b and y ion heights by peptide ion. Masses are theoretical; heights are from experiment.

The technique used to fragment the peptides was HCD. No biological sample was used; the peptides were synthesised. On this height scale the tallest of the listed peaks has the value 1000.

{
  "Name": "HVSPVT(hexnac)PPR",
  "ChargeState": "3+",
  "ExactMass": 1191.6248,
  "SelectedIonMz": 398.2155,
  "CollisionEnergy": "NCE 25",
  "peak_list": [[175.119, 30, "y1"], [185.116, 10, "y3(2+)"], [237.135, 1000, "b2"], [272.172, 10, "y2"], [324.167, 180, "b3"], [369.224, 190, "y3"], [421.219, 10, "b4"], [520.288, 60, "b5"], [673.352, 10, "y4"]]
}

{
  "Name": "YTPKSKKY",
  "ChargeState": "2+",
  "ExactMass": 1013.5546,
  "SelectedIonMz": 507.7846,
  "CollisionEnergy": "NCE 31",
  "peak_list": [[182.081, 180, "y1"], [265.118, 370, "b2"], [310.176, 130, "y2"], [327.203, 10, "y5(2+)"], [375.729, 1000, "y6(2+)"], [417.248, 120, "b7(2+)"], [426.253, 190, "y7(2+)"], [438.271, 20, "y3"], [490.266, 80, "b4"], [525.303, 150, "y4"], [653.398, 70, "y5"], [750.451, 770, "y6"], [833.488, 30, "b7"], [851.499, 50, "y7"]]
}

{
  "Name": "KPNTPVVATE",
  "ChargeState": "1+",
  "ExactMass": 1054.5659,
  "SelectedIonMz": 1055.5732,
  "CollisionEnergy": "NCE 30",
  "peak_list": [[226.155, 120, "b2"], [340.198, 120, "b3"], [419.214, 110, "y4"], [441.246, 510, "b4"], [615.335, 470, "y6"], [637.367, 540, "b6"], [736.435, 1000, "b7"], [807.472, 700, "b8"], [908.520, 240, "b9"], [927.478, 240, "y9"]]
}

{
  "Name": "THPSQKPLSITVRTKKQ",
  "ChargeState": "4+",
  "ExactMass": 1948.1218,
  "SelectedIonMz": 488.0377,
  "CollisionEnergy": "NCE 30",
  "peak_list": [[147.076, 130, "y1"], [239.114, 630, "b2"], [275.171, 40, "y2"], [423.199, 10, "b4"], [424.266, 150, "y11(3+)"], [504.314, 20, "y4"], [530.827, 100, "y9(2+)"], [538.661, 70, "y14(3+)"], [551.257, 30, "b5"], [571.012, 1000, "y15(3+)"], [587.369, 70, "y10(2+)"], [601.691, 10, "b16(3+)"], [635.896, 410, "y11(2+)"], [679.352, 20, "b6"], [699.943, 50, "y12(2+)"], [763.972, 20, "y13(2+)"], [807.489, 30, "y14(2+)"], [860.531, 20, "y7"], [1060.647, 20, "y9"]]
}

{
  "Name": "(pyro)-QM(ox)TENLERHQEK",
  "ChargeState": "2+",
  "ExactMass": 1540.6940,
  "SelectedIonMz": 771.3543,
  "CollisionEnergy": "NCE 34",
  "peak_list": [[147.113, 390, "y1"], [259.075, 730, "b2"], [276.155, 600, "y2"], [360.122, 660, "b3"], [404.214, 410, "y3"], [413.712, 30, "y6(2+)"], [470.254, 120, "y7(2+)"], [489.165, 120, "b4"], [527.275, 580, "y8(2+)"], [541.273, 640, "y4"], [569.751, 240, "b9(2+)"], [591.797, 330, "y9(2+)"], [603.208, 120, "b5"], [633.780, 620, "b10(2+)"], [642.321, 440, "y10(2+)"], [697.374, 1000, "y5"], [698.302, 550, "b11(2+)"], [716.292, 210, "b6"], [826.417, 890, "y6"], [939.501, 660, "y7"], [1001.436, 300, "b8"], [1053.544, 740, "y8"], [1138.495, 360, "b9"], [1182.586, 190, "y9"], [1266.553, 120, "b10"], [1283.634, 120, "y10"]]
}

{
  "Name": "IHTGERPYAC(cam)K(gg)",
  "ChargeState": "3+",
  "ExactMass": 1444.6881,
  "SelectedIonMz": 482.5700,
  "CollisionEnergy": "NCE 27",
  "peak_list": [[251.150, 1000, "b2"], [261.156, 170, "y1"], [347.685, 50, "b6(2+)"], [352.198, 140, "b3"], [421.186, 90, "y2"], [477.743, 30, "b8(2+)"], [492.223, 40, "y3"], [513.262, 100, "b9(2+)"], [519.245, 150, "y7(2+)"], [538.262, 20, "b5"], [547.756, 80, "y8(2+)"], [593.277, 360, "b10(2+)"], [598.280, 410, "y9(2+)"], [694.363, 20, "b6"], [752.340, 40, "y5"], [1025.516, 20, "b9"], [1037.483, 20, "y7"]]
}

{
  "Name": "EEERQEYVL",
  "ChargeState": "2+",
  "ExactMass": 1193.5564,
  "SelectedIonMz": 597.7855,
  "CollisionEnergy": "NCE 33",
  "peak_list": [[132.102, 270, "y1"], [231.170, 190, "y2"], [259.092, 30, "b2"], [401.172, 50, "b6(2+)"], [482.704, 20, "b7(2+)"], [544.236, 70, "b4"], [672.295, 90, "b5"], [801.337, 1000, "b6"], [964.401, 960, "b7"], [1063.469, 170, "b8"]]
}

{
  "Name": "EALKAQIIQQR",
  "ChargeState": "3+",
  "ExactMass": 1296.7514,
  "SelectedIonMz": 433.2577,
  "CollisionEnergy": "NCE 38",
  "peak_list": [[175.119, 450, "y1"], [201.087, 40, "b2"], [303.178, 200, "y2"], [431.236, 1000, "y3"], [492.801, 40, "y8(2+)"], [544.320, 630, "y4"], [641.362, 30, "b6"], [657.404, 160, "y5"], [785.463, 70, "y6"], [856.500, 160, "y7"], [984.595, 20, "y8"]]
}

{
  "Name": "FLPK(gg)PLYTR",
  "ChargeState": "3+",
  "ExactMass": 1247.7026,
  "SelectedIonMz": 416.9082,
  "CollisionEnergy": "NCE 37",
  "peak_list": [[175.119, 390, "y1"], [261.160, 100, "b2"], [276.167, 80, "y2"], [325.187, 50, "y5(2+)"], [439.230, 270, "y3"], [446.256, 20, "y6(2+)"], [494.782, 70, "y7(2+)"], [552.314, 190, "y4"], [649.367, 1000, "y5"], [891.505, 90, "y6"]]
}

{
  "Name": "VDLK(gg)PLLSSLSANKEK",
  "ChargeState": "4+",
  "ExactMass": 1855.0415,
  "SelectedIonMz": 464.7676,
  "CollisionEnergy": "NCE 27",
  "peak_list": [[147.113, 90, "y1"], [215.103, 280, "b2"], [276.155, 30, "y2"], [285.666, 240, "b4(2+)"], [295.169, 50, "y5(2+)"], [321.842, 10, "y9(3+)"], [328.187, 100, "b3"], [334.192, 50, "b5(2+)"], [338.685, 90, "y6(2+)"], [359.536, 40, "y10(3+)"], [390.734, 60, "b6(2+)"], [395.227, 170, "y7(2+)"], [404.250, 50, "y3"], [429.582, 390, "y12(3+)"], [438.743, 220, "y8(2+)"], [447.276, 30, "b7(2+)"], [482.259, 1000, "y9(2+)"], [510.295, 80, "y13(3+)"], [518.293, 80, "y4"], [534.308, 20, "b9(2+)"], [538.801, 700, "y10(2+)"], [547.989, 130, "y14(3+)"], [570.325, 210, "b4"], [586.332, 90, "y15(3+)"], [589.330, 170, "y5"], [595.343, 250, "y11(2+)"], [643.869, 980, "y12(2+)"], [667.377, 40, "b5"], [676.362, 560, "y6"], [764.938, 60, "y13(2+)"], [780.461, 200, "b6"], [789.446, 130, "y7"], [876.479, 160, "y8"], [893.545, 30, "b7"], [963.511, 190, "y9"], [1076.595, 100, "y10"], [1189.679, 20, "y11"]]
}

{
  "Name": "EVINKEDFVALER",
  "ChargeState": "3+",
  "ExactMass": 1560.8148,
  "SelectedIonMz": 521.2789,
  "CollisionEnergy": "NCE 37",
  "peak_list": [[175.119, 230, "y1"], [229.118, 60, "b2"], [304.162, 120, "y2"], [417.246, 260, "y3"], [488.283, 1000, "y4"], [553.796, 50, "y9(2+)"], [587.351, 260, "y5"], [610.817, 30, "y10(2+)"], [667.359, 10, "y11(2+)"], [713.383, 20, "b6"], [734.420, 120, "y6"], [828.410, 50, "b7"], [849.446, 150, "y7"], [975.478, 20, "b8"], [978.489, 160, "y8"], [1106.584, 30, "y9"]]
}

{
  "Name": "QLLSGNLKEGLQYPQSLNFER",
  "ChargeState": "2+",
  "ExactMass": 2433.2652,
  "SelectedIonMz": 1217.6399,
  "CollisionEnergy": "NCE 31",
  "peak_list": [[175.119, 170, "y1"], [242.150, 180, "b2"], [304.162, 50, "y2"], [355.234, 130, "b3"], [442.266, 20, "b4"], [451.230, 70, "y3"], [499.287, 10, "b5"], [565.273, 150, "y4"], [613.330, 70, "b6"], [678.357, 80, "y5"], [726.414, 60, "b7"], [765.389, 130, "y6"], [854.509, 20, "b8"], [854.936, 60, "y14(2+)"], [893.448, 50, "y7"], [911.478, 50, "y15(2+)"], [968.500, 20, "y16(2+)"], [983.552, 70, "b9"], [990.500, 1000, "y8"], [997.010, 60, "y17(2+)"], [1040.526, 140, "y18(2+)"], [1097.069, 110, "y19(2+)"], [1153.564, 440, "y9"], [1281.622, 250, "y10"], [1394.706, 80, "y11"], [1444.779, 40, "b13"], [1451.728, 410, "y12"], [1580.770, 330, "y13"], [1708.865, 180, "y14"], [1821.949, 60, "y15"], [1935.992, 20, "y16"], [1993.014, 30, "y17"]]
}

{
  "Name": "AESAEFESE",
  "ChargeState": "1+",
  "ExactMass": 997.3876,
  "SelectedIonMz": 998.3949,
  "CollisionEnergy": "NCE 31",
  "peak_list": [[148.060, 120, "y1"], [201.087, 640, "b2"], [235.092, 480, "y2"], [288.119, 1000, "b3"], [359.156, 310, "b4"], [488.199, 540, "b5"], [511.203, 150, "y4"], [635.267, 240, "b6"], [640.246, 30, "y5"], [711.283, 20, "y6"], [764.310, 100, "b7"], [851.342, 30, "b8"]]
}